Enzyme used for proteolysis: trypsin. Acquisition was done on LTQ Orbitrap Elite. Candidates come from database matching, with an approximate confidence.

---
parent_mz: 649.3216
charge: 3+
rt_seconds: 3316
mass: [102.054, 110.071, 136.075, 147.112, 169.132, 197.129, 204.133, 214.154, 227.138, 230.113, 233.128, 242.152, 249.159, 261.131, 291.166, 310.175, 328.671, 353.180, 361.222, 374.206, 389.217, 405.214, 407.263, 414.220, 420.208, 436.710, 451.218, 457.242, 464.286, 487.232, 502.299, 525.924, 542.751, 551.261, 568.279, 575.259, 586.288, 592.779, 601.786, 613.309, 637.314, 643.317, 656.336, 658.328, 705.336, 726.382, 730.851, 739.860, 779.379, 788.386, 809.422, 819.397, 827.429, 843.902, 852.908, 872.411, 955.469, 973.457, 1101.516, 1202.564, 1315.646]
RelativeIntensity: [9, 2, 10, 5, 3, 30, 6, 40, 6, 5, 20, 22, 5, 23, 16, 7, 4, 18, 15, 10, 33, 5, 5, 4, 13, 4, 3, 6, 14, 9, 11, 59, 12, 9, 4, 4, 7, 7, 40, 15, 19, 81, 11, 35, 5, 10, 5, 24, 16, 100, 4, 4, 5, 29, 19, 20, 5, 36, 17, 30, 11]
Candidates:
* QIEPYLTQTSEQVE[Dehydrated]GNK (favoured)
* QIEPYLTQTSE[Dehydrated]QVEGNK (outside chance)
* QIEPYLTQTS[Dehydrated]EQVEGNK (outside chance)
Localization is not certain.
From protein: RING-type domain-containing protein (POCTA_138.1.T1310135, A0A8S1XSB0)
Neutral mass: 1944.943 Da
Explained peaks for the leading candidate:
immonium E: 102.054
immonium Y: 136.075
y1: 147.112
a2: 214.154
internal TQ: 230.113
b2: 242.152
y6^2: 328.671
b3-H2O: 353.180
internal PYL: 374.206
y8^2: 436.710
b4-NH3: 451.218
y9^2: 487.232
y14^3: 525.924
y10-NH3^2: 542.751
y10^2: 551.261
y11-H2O^2: 592.779
y11^2: 601.786
prec-H2O^3: 643.317
y6: 656.336
y12^2: 658.328
b6-H2O: 726.382
y13-H2O^2: 730.851
y13^2: 739.860
y14-H2O^2: 779.379
y14^2: 788.386
b7-H2O: 827.429
y15-H2O^2: 843.902
y15^2: 852.908
y8: 872.411
y9: 973.457
y10: 1101.516
y11: 1202.564
y12: 1315.646